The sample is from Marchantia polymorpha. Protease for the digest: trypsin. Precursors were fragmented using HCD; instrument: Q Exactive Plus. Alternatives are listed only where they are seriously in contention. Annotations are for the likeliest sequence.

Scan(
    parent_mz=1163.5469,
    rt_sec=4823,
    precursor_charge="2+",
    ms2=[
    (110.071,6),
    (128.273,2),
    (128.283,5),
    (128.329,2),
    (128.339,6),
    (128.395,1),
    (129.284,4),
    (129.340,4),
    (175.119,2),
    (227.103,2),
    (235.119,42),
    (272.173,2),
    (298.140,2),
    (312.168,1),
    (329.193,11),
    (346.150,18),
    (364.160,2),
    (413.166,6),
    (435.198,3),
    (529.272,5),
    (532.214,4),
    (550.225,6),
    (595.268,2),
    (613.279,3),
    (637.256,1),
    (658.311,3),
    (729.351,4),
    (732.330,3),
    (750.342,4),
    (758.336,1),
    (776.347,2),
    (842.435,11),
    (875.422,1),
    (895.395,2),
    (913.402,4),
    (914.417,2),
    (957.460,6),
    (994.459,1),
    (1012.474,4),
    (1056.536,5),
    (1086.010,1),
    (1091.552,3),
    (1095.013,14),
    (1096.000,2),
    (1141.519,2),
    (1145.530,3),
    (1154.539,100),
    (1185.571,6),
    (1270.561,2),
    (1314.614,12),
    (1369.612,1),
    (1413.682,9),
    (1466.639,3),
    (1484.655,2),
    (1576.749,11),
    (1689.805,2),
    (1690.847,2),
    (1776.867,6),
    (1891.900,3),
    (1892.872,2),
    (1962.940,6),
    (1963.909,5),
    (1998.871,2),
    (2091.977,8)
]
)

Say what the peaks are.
{"110.071": "immonium H", "175.119": "y1", "227.103": "int PE", "235.119": "b2", "272.173": "y2", "298.140": "int PEA", "312.168": "y3-17", "329.193": "y3", "346.150": "b3-18", "364.160": "b3", "413.166": "int PEAD", "435.198": "b4", "529.272": "y5", "532.214": "b5-18", "550.225": "b5", "613.279": "int PEADSL", "637.256": "b6", "658.311": "y6", "729.351": "y7", "732.330": "b7-18", "750.342": "b7", "842.435": "y8", "895.395": "b8-18", "913.402": "b8", "957.460": "y9", "994.459": "b9-18", "1012.474": "b9", "1056.536": "y10", "1086.010": "y20-18(2+)", "1095.013": "y20(2+)", "1141.519": "b10", "1154.539": "precursor-18(2+)", "1185.571": "y11", "1270.561": "b11", "1314.614": "y12", "1369.612": "b12", "1413.682": "y13", "1466.639": "b13-18", "1484.655": "b13", "1576.749": "y14", "1776.867": "y16", "1891.900": "y17", "1962.940": "y18", "2091.977": "y19"}

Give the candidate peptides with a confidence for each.
HPEADSLYVEEVDLAEAEGPR
How sure: 0.99

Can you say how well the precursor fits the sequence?
We calculate m/z 1163.5453, so the error is +1.4 ppm.

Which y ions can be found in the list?
y1, y2, y3, y5, y6, y7, y8, y9, y10, y11, y12, y13, y14, y16, y17, y18, y19 and y20.